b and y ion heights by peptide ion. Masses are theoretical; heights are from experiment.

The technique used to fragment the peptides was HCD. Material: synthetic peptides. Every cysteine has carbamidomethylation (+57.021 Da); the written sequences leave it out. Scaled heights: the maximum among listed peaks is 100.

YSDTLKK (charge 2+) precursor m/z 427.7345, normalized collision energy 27
```
(147.113,23) y1
(251.103,18) b2
(275.208,13) y2
(346.203,5) y6++
(366.130,4) b3
(489.340,13) y4
(604.366,53) y5
(691.398,100) y6
```

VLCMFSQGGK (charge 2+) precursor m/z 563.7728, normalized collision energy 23
```
(204.134,1) y2
(213.160,41) b2
(261.156,4) y3
(373.190,27) b3
(389.214,3) y4
(457.697,69) y8++
(476.246,12) y5
(504.231,3) b4
(514.239,24) y9++
(623.315,26) y6
(651.299,3) b5
(738.331,1) b6
(754.355,37) y7
(866.390,1) b7
(914.386,100) y8
(1027.470,6) y9
```

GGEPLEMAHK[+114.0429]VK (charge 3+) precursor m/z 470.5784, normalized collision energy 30
```
(115.050,30) b2
(147.113,8) y1
(244.093,11) b3
(246.181,5) y2
(313.193,4) y4++
(348.711,3) y5++
(414.231,12) y6++
(478.753,21) y7++
(488.319,11) y3
(535.295,38) y8++
(583.821,100) y9++
(625.378,17) y4
(648.342,3) y10++
(696.415,14) y5
(827.456,16) y6
(956.498,25) y7
(1069.582,8) y8
```

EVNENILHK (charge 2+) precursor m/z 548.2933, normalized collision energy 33
```
(147.113,30) y1
(229.118,25) b2
(284.172,100) y2
(343.161,7) b3
(377.216,4) y6++
(397.256,49) y3
(434.238,23) y7++
(483.772,8) y8++
(510.340,19) y4
(586.247,2) b5
(624.383,40) y5
(699.331,3) b6
(753.425,27) y6
(867.468,76) y7
(949.474,2) b8
(966.537,3) y8
```

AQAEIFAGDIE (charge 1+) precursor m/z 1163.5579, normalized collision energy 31
```
(200.103,67) b2
(271.140,49) b3
(400.183,100) b4
(513.267,51) b5
(651.298,21) y6
(660.335,32) b6
(731.372,19) b7
(764.383,10) y7
(903.421,20) b9
```

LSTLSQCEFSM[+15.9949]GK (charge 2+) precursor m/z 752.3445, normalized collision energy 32
```
(147.113,8) y1
(201.123,29) b2
(204.134,29) y2
(302.171,31) b3
(351.170,27) y3
(415.255,5) b4
(438.202,53) y4
(501.705,6) y8++
(502.287,3) b5
(545.221,6) y9++
(585.270,39) y5
(601.763,5) y10++
(714.313,27) y6
(874.343,58) y7
(1002.402,23) y8
(1089.434,100) y9
(1202.518,19) y10
(1303.566,10) y11
(1390.598,5) y12
```

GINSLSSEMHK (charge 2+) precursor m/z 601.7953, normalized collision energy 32
```
(147.113,10) y1
(171.113,28) b2
(284.172,27) y2
(285.156,13) b3
(359.663,1) y6++
(372.188,17) b4
(415.212,14) y3
(416.205,3) y7++
(459.721,5) y8++
(485.272,1) b5
(516.743,21) y9++
(544.255,7) y4
(572.304,1) b6
(573.285,2) y10++
(631.287,32) y5
(718.319,100) y6
(831.403,36) y7
(918.435,38) y8
(919.419,11) b9
(1032.478,48) y9
(1056.478,3) b10
```

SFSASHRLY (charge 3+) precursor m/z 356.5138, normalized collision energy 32
```
(182.081,10) y1
(235.108,10) b2
(294.666,34) y4++
(295.165,13) y2
(338.182,39) y5++
(373.701,13) y6++
(417.217,14) y7++
(451.266,31) y3
(588.325,44) y4
(675.357,100) y5
(746.394,27) y6
(833.426,20) y7
```

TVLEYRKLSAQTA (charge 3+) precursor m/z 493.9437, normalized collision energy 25
```
(191.103,10) y2
(201.123,28) b2
(314.207,2) b3
(443.250,1) b4
(519.291,4) y9++
(545.816,2) b9++
(583.812,5) y10++
(640.354,100) y11++
(645.364,6) b11++
(689.888,6) y12++
(695.888,3) b12++
```

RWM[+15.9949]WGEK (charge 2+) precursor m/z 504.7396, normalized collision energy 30
```
(147.113,99) y1
(276.155,14) y2
(333.177,30) y3
(338.655,3) b4++
(343.188,6) b2
(367.166,2) b5++
(490.223,22) b3
(519.256,10) y4
(666.292,2) y5
(676.302,31) b4
(733.324,60) b5
(852.371,5) y6
(862.366,100) b6
```